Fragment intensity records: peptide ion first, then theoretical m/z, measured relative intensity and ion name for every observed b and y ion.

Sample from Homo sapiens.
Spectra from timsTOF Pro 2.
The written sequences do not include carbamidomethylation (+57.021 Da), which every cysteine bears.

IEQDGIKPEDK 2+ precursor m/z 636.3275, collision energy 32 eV
[243.134, 20%] [b2] [262.140, 18%] [y2] [371.193, 13%] [b3] [391.182, 20%] [y3] [486.219, 20%] [b4] [488.235, 100%] [y4]
[543.241, 26%] [b5] [616.330, 51%] [y5] [656.325, 43%] [b6] [729.414, 16%] [y6] [784.420, 4%] [b7] [786.436, 54%] [y7]
[881.473, 9%] [b8] [901.463, 57%] [y8] [1010.515, 17%] [b9] [1029.521, 53%] [y9] [1125.542, 13%] [b10] [1158.564, 13%] [y10]

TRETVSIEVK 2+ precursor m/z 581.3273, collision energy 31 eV
[246.181, 36%] [y2] [375.224, 44%] [y3] [387.199, 32%] [b3] [488.308, 36%] [y4] [575.340, 94%] [y5] [587.315, 19%] [b5]
[674.347, 38%] [b6] [674.408, 7%] [y6] [787.431, 39%] [b7] [904.499, 33%] [y8] [916.473, 100%] [b8] [1015.542, 38%] [b9]

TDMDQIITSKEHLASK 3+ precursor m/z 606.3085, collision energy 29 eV
[217.082, 20%] [b2] [305.182, 8%] [y3] [348.122, 8%] [b3] [406.735, 17%] [y7++] [418.266, 12%] [y4] [463.149, 13%] [b4]
[500.775, 11%] [y9++] [555.325, 11%] [y5] [557.317, 22%] [y10++] [591.208, 11%] [b5] [613.859, 18%] [y11++] [677.888, 18%] [y12++]
[684.367, 9%] [y6] [704.292, 7%] [b6] [735.402, 100%] [y13++] [756.872, 11%] [b13++] [792.390, 11%] [b14++] [800.922, 73%] [y14++]
[812.462, 9%] [y7] [817.376, 2%] [b7] [835.906, 17%] [b15++] [858.435, 31%] [y15++] [899.495, 2%] [y8] [918.424, 15%] [b8]
[1000.542, 4%] [y9] [1113.626, 7%] [y10] [1226.710, 4%] [y11]

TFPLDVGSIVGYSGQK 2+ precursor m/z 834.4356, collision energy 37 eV
[249.123, 53%] [b2] [332.193, 37%] [y3] [346.176, 49%] [b3] [419.225, 39%] [y4] [459.260, 43%] [b4] [574.287, 28%] [b5]
[582.288, 33%] [y5] [639.310, 47%] [y6] [673.356, 54%] [b6] [730.377, 34%] [b7] [738.378, 100%] [y7] [817.409, 37%] [b8]
[851.462, 17%] [y8] [930.493, 16%] [b9] [938.494, 20%] [y9] [995.516, 54%] [y10] [1029.562, 17%] [b10] [1094.584, 23%] [y11]
[1209.611, 35%] [y12] [1249.646, 32%] [b12] [1336.678, 26%] [b13] [1419.748, 38%] [y14]

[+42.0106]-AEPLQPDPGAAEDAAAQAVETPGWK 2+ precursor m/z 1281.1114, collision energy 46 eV
[340.150, 7%] [b3] [390.214, 31%] [y3] [453.234, 62%] [b4] [487.266, 51%] [y4] [581.293, 79%] [b5] [588.314, 100%] [y5]
[717.357, 39%] [y6] [793.373, 41%] [b7] [816.425, 33%] [y7] [887.462, 15%] [y8] [947.447, 25%] [b9] [1015.521, 38%] [y9]
[1018.484, 13%] [b10] [1086.558, 21%] [y10] [1089.521, 29%] [b11] [1157.595, 24%] [y11] [1228.632, 14%] [y12] [1404.628, 12%] [b14]
[1472.702, 13%] [y14] [1475.665, 25%] [b15] [1543.739, 6%] [y15] [1674.761, 15%] [b17]

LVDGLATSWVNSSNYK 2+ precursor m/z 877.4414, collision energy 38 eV
[310.176, 45%] [y2] [328.187, 50%] [b3] [385.208, 77%] [b4] [424.219, 42%] [y3] [498.292, 100%] [b5] [511.251, 23%] [y4]
[569.329, 94%] [b6] [598.283, 37%] [y5] [670.377, 50%] [b7] [712.326, 69%] [y6] [757.409, 86%] [b8] [811.394, 65%] [y7]
[943.488, 43%] [b9] [997.474, 71%] [y8] [1042.557, 65%] [b10] [1084.506, 50%] [y9] [1156.600, 20%] [b11] [1185.553, 62%] [y10]
[1243.632, 38%] [b12] [1256.591, 68%] [y11] [1369.675, 26%] [y12] [1426.696, 26%] [y13] [1541.723, 37%] [y14]

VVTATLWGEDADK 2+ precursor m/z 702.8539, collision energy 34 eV
[300.192, 20%] [b3] [333.177, 21%] [y3] [371.229, 11%] [b4] [448.204, 23%] [y4] [472.277, 9%] [b5] [577.246, 11%] [y5]
[585.361, 5%] [b6] [634.268, 46%] [y6] [771.440, 11%] [b7] [820.347, 100%] [y7] [828.461, 9%] [b8] [933.431, 21%] [y8]
[957.504, 7%] [b9] [1034.479, 22%] [y9] [1072.531, 5%] [b10] [1105.516, 11%] [y10] [1206.564, 24%] [y11] [1305.632, 7%] [y12]

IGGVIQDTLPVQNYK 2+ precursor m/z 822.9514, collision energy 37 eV
[327.203, 44%] [b4] [424.219, 38%] [y3] [440.287, 34%] [b5] [552.278, 42%] [y4] [568.345, 73%] [b6] [651.346, 39%] [y5]
[683.372, 43%] [b7] [748.399, 52%] [y6] [784.420, 32%] [b8] [861.483, 100%] [y7] [897.504, 9%] [b9] [962.531, 32%] [y8]
[994.557, 22%] [b10] [1077.557, 45%] [y9] [1093.625, 25%] [b11] [1205.616, 8%] [y10] [1221.684, 34%] [b12]

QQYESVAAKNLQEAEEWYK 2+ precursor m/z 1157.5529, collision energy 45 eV
[310.176, 51%] [y2] [735.331, 100%] [b6] [754.341, 81%] [y5] [806.368, 36%] [b7] [825.378, 33%] [y6] [877.405, 38%] [b8]

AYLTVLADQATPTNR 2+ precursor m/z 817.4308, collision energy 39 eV
[235.108, 40%] [b2] [348.192, 18%] [b3] [449.239, 51%] [b4] [487.262, 100%] [y4] [548.308, 33%] [b5] [588.310, 88%] [y5]
[659.347, 60%] [y6] [661.392, 73%] [b6] [732.429, 12%] [b7] [787.406, 47%] [y7] [847.456, 10%] [b8] [902.433, 52%] [y8]
[973.470, 53%] [y9] [975.515, 29%] [b9] [1046.552, 25%] [b10] [1086.554, 73%] [y10] [1147.599, 28%] [b11] [1185.622, 28%] [y11]
[1286.670, 39%] [y12]

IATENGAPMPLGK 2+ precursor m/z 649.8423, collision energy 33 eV
[286.176, 46%] [b3] [317.218, 13%] [y3] [414.271, 100%] [y4] [415.219, 44%] [b4] [529.262, 33%] [b5] [545.312, 28%] [y5]
[642.364, 26%] [y6] [657.320, 28%] [b7] [713.401, 38%] [y7] [770.423, 22%] [y8] [884.466, 50%] [y9] [885.413, 27%] [b9]
[982.466, 31%] [b10] [1013.508, 38%] [y10] [1095.550, 5%] [b11] [1114.556, 30%] [y11] [1185.593, 31%] [y12]

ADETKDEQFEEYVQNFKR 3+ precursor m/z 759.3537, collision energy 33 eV
[303.214, 41%] [y2] [316.114, 37%] [b3] [346.696, 35%] [y5++] [417.162, 33%] [b4] [477.761, 60%] [y7++] [532.730, 50%] [b9++]
[542.283, 39%] [y8++] [545.257, 22%] [b5] [564.325, 87%] [y4] [597.251, 54%] [b10++] [606.804, 31%] [y9++] [660.284, 18%] [b6]
[661.773, 36%] [b11++] [692.384, 100%] [y5] [743.304, 57%] [b12++] [744.367, 38%] [y11++] [789.326, 9%] [b7] [791.452, 81%] [y6]
[792.839, 41%] [b13++] [866.402, 52%] [y13++] [913.889, 63%] [b15++] [917.385, 7%] [b8] [930.450, 37%] [y14++] [954.516, 16%] [y7]
[980.974, 42%] [y15++] [1045.495, 51%] [y16++] [1064.453, 38%] [b9] [1083.558, 24%] [y8] [1193.496, 38%] [b10] [1212.601, 37%] [y9]
[1322.538, 21%] [b11] [1485.602, 15%] [b12] [1584.670, 34%] [b13]

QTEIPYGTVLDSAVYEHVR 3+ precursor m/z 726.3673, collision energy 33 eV
[230.114, 40%] [b2] [359.156, 59%] [b3] [401.714, 12%] [y6++] [411.246, 36%] [y3] [437.233, 4%] [y7++] [472.240, 30%] [b4]
[480.749, 26%] [y8++] [538.262, 17%] [y9++] [540.289, 18%] [y4] [569.293, 52%] [b5] [594.804, 36%] [y10++] [644.338, 25%] [y11++]
[694.862, 22%] [y12++] [703.352, 46%] [y5] [723.373, 17%] [y13++] [732.356, 9%] [b6] [789.378, 6%] [b7] [802.421, 43%] [y6]
[804.904, 20%] [y14++] [853.431, 100%] [y15++] [873.458, 15%] [y7] [890.425, 14%] [b8] [909.973, 43%] [y16++] [960.490, 38%] [y8]
[974.494, 28%] [y17++] [989.494, 20%] [b9] [1025.018, 22%] [y18++] [1075.517, 25%] [y9] [1188.601, 20%] [y10] [1287.669, 10%] [y11]
[1375.674, 13%] [b13] [1445.738, 13%] [y13]

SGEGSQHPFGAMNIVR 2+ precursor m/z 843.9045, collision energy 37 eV
[418.157, 59%] [b5] [501.314, 29%] [y4] [683.274, 61%] [b7] [760.413, 51%] [y7] [907.482, 56%] [y8] [1004.535, 59%] [y9]
[1269.652, 46%] [y11] [1512.690, 100%] [b15]